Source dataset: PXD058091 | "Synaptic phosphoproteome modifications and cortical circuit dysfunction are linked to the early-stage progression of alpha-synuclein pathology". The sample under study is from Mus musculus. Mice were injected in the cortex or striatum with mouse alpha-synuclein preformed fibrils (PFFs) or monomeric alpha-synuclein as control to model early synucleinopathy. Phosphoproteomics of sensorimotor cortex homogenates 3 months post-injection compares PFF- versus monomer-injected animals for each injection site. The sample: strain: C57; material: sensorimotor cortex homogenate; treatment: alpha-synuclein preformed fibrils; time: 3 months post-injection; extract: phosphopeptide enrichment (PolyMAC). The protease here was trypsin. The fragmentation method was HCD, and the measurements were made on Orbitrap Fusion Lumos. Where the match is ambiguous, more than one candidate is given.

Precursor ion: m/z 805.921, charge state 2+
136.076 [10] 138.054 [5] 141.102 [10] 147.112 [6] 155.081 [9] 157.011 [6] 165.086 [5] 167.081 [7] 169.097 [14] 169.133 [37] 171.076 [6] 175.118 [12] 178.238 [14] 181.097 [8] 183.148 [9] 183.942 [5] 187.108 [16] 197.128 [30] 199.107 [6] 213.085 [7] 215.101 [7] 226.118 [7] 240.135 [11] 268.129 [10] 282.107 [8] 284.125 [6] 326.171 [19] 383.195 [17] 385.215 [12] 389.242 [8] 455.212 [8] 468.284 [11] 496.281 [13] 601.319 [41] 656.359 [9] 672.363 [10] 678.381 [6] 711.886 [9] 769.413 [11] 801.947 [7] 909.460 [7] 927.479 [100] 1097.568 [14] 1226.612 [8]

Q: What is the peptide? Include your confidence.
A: TSPVEGLPGTAPDLEK (very strong)

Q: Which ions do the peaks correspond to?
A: 147.11 (y1+), 171.08 (b2-H2O+), 268.13 (b3-H2O+), 284.13 (int(APD)), 326.17 (int(PVE)), 383.20 (int(PVEG)), 385.22 (b4+), 389.24 (y3+), 455.21 (int(PDLE)), 496.28 (int(PVEGL)), 601.32 (y5+), 672.36 (y6+), 711.89 (y14++), 909.46 (y9-H2O+), 927.48 (y9+), 1097.57 (y11+), 1226.61 (y12+)

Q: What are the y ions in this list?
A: y1, y3, y5, y6, y9, y11, y12 and y14.

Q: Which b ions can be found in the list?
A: b4.